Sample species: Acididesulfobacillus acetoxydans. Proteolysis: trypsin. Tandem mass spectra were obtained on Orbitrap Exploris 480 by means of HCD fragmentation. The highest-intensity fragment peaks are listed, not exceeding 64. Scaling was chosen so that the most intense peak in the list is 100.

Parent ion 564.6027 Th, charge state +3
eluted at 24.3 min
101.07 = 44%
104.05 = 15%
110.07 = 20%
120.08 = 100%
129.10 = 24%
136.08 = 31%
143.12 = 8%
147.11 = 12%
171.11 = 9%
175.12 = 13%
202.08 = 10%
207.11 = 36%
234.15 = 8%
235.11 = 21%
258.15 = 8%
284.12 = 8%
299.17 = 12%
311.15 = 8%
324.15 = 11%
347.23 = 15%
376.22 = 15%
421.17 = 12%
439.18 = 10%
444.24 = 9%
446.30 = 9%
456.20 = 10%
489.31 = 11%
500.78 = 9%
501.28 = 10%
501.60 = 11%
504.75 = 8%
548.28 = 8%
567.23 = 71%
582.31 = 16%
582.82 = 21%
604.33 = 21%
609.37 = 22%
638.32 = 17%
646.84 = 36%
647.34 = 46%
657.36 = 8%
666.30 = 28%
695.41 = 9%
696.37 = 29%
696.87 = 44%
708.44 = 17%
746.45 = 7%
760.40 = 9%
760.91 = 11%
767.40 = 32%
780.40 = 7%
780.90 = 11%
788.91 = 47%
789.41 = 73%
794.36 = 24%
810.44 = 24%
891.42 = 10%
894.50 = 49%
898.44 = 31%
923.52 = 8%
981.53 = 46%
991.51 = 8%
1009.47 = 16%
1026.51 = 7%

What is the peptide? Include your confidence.
HWDQVQMYDLTQK
How sure: confident, 99%
Not ruled out: none

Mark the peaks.
147.11 y1
376.22 y3
489.31 y4
604.33 y5
767.40 y6
898.44 y7
1026.51 y8
324.15 b2
439.18 b3
567.23 b4
284.12 b4(2+)
666.30 b5
794.36 b6
129.10 y1-H2O
258.15 y2-NH3
1009.47 y8-NH3
504.75 y8-H2O(2+)
421.17 b3-H2O
101.07 immonium Q
104.05 immonium M
110.07 immonium H
136.08 immonium Y
Probably co-isolated: FSGEVYVLSK, 2+, precursor 564.80. Ions: y2 234.15, b2 235.11, y3 347.23, y4 446.30, y5 609.37, y6 708.44, y8 894.50, y9 981.53